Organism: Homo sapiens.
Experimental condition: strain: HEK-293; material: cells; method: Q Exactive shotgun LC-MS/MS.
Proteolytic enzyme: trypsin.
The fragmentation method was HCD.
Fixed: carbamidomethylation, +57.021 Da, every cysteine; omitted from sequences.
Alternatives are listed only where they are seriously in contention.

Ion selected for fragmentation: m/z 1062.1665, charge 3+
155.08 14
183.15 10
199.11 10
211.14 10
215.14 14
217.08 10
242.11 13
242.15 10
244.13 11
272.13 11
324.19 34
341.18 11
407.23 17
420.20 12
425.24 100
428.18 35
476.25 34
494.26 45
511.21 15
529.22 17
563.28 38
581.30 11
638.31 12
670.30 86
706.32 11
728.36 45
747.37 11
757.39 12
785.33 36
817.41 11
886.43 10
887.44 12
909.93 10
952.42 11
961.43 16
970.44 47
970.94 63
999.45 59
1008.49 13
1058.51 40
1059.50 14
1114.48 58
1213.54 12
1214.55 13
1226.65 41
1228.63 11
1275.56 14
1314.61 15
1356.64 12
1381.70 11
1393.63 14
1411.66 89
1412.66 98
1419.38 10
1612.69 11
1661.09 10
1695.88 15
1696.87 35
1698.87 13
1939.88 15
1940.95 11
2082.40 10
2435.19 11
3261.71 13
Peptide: [Gln->pyro-Glu]-QVLTSSFASMPLPGSGETPTVDTIDSYMNR
Probability: 0.90
Modified residues: cyclisation to pyroglutamate on the N-terminus
Elemental formula: C137H214N34O49S2
Theoretical neutral mass: 3183.4740 Da
Bonds covered: 12 of 29
Protein's organism: Homo sapiens
Residues the ladder does not order: Q1-L3, S5-A8, S9-L12, P13-T18, T23-I24, S26-Y27, M28-R30
Labelled peaks: 420.20 [y3], 670.30 [y5], 785.33 [y6], 999.45 [y8], 1114.48 [y9], 1213.54 [y10], 1314.61 [y11], 1411.66 [y12], 706.32 [y12 2+], 1939.88 [y18], 970.44 [y18 2+], 324.19 [b3], 425.24 [b4], 817.41 [b8], 272.13 [y2-NH3], 1393.63 [y12-H2O], 961.43 [y18-H2O 2+], 407.23 [b4-H2O], 494.26 [b5-H2O], 581.30 [b6-H2O], 728.36 [b7-H2O], 886.43 [b9-H2O], 1381.70 [b14-H2O], 155.08 [int PG], 183.15 [int PL-CO], 199.11 [int TP], 211.14 [int PL], 215.14 [int LT], 217.08 [int DT], 242.11 [int PGS], 428.18 [int PGSGE], 529.22 [int PGSGET], 970.94 [y18 2+ isotope], 1214.55 [y10 isotope], 1412.66 [y12 isotope]